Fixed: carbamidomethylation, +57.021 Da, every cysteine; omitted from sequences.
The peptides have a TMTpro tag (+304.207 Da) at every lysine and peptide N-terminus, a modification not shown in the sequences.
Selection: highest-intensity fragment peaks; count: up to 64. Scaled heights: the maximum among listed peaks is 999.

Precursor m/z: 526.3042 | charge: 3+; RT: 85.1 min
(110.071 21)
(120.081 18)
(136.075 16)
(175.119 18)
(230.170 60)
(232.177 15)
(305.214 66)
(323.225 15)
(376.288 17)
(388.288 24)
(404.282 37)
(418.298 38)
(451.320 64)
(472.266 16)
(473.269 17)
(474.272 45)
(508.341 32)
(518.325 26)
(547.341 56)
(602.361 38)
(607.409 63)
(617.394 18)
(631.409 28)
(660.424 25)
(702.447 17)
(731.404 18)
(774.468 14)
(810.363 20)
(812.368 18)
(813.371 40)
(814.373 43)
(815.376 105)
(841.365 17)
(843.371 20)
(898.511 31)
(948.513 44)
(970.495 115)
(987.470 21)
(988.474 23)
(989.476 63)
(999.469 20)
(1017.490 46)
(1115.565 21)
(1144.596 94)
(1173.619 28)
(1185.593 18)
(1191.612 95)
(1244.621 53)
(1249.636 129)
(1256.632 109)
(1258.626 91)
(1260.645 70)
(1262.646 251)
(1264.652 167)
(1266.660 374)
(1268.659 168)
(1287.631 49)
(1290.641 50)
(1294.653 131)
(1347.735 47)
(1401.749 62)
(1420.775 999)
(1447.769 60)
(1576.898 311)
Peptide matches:
#1 VNLAMDVGK plus a sodium ion in place of a proton (+21.982 Da), site not determined - uncertain, 40%
Measured neutral mass: 1575.891 Da
Marked peaks:
ion	m/z
whole tag	305.214
a1	376.288
b1	404.282
y1	451.320
y2	508.341
b2	518.325
y3	607.409
b3	631.409
b4	702.447
b6	970.495
y8	1173.619
p	1576.898

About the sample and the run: Organism of origin: Mus musculus. Sample details: material: chondrocytes; extract: total protein (unenriched); fraction: 01. Proteins were digested with trypsin. Acquired on Orbitrap Fusion Lumos.